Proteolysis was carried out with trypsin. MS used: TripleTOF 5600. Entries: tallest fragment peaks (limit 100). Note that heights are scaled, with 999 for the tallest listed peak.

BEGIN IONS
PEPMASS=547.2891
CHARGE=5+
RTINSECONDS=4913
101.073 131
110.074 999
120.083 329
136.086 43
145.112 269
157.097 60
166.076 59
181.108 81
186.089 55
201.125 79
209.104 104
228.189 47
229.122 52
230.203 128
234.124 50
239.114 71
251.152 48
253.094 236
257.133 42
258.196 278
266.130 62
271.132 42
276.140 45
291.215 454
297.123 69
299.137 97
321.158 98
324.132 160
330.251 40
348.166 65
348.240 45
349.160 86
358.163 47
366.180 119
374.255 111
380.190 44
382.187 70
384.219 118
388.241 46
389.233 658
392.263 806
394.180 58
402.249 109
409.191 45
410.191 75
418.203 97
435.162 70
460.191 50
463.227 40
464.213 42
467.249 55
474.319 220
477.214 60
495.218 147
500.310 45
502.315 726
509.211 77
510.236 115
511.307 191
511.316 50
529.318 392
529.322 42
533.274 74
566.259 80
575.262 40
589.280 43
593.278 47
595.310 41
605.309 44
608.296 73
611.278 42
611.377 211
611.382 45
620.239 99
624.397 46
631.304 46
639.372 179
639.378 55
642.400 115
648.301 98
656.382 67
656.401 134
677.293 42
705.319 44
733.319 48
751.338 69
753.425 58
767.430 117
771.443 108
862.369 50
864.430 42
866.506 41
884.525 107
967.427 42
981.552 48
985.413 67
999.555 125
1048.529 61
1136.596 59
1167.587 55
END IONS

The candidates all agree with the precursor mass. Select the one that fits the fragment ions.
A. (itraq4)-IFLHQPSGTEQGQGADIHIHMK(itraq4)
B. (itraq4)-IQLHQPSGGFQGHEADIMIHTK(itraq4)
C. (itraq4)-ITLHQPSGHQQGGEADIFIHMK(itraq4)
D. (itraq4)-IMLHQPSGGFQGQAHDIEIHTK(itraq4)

Answer: D
Totals of matched b and y ions: 2 for A, 6 for B, 2 for C and 14 for D.

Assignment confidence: 99%
Peak annotations: [(110.074, "Imm-H"), (120.083, "Imm-F"), (181.108, "int. AH-CO"), (209.104, "int. AH"), (239.114, "int. HT"), (253.094, "int. HD"), (258.196, "b1+"), (291.215, "y1+"), (374.255, "y2-H2O+"), (380.190, "int. EIH"), (382.187, "int. MLH"), (384.219, "b5++"), (389.233, "b2+"), (392.263, "y2+"), (394.180, "int. GQAH"), (474.319, "a3+"), (495.218, "int. HDIE"), (502.315, "b3+"), (511.307, "y3-H2O+"), (529.322, "y3+"), (611.377, "a4+"), (624.397, "y4-H2O+"), (639.378, "b4+"), (642.400, "y4+"), (753.425, "y5-H2O+"), (767.430, "b5+"), (771.443, "y5+"), (866.506, "y6-H2O+"), (884.525, "y6+"), (981.552, "y7-H2O+"), (999.555, "y7+"), (1048.529, "b9-NH3+"), (1136.596, "y8+")]